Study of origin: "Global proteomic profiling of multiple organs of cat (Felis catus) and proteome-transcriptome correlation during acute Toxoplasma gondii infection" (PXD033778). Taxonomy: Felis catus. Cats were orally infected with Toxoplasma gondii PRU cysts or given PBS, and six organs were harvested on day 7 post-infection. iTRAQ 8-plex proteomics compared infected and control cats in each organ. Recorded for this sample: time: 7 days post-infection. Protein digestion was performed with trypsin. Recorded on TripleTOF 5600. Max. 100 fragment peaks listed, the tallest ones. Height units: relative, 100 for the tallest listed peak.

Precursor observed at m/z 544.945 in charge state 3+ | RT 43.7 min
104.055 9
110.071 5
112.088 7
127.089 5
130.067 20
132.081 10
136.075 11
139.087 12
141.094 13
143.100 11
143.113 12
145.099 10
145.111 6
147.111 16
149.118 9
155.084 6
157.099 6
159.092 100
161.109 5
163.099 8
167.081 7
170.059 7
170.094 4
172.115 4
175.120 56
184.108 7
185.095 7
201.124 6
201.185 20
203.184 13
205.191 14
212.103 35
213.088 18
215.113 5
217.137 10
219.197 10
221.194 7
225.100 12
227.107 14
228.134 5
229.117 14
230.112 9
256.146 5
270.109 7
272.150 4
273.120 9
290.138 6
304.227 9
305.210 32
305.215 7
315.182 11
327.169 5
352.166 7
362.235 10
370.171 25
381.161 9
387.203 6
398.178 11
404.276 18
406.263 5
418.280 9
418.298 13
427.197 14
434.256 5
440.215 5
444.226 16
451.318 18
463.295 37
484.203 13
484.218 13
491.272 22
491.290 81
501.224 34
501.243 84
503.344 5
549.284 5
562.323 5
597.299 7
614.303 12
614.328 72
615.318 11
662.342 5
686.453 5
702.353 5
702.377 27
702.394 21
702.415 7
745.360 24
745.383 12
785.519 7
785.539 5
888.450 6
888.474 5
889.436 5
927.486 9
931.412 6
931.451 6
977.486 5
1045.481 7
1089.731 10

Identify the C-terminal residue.
R, arginine.

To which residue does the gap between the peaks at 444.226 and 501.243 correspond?
Between the peaks lies a gap of 57.017, matching glycine (G), for which the residue mass is 57.021.

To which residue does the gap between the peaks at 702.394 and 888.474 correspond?
The match is tryptophan (W): gap 186.080, residue mass 186.079.

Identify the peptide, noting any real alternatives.
[iTRAQ8plex]-WPNWMIGGPDR 99%

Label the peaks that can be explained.
104.055 = imm. M; 112.088 = imm. R-NH3; 127.089 = internal GP-CO; 155.084 = internal GP; 159.092 = imm. W; 175.120 = y1; 184.108 = internal PN-CO; 185.095 = y3-H2O 2+; 212.103 = internal PN; 213.088 = internal PD; 228.134 = internal IGG; 270.109 = internal GPD; 273.120 = y2-NH3; 305.215 = intact tag; 370.171 = y3-NH3; 387.203 = y3; 427.197 = y4-NH3; 444.226 = y4; 463.295 = a1; 484.218 = y5-NH3; 491.290 = b1; 501.243 = y5; 597.299 = y6-NH3; 614.328 = y6; 702.394 = b3; 745.360 = y7; 888.474 = b4; 931.451 = y8; 1045.481 = y9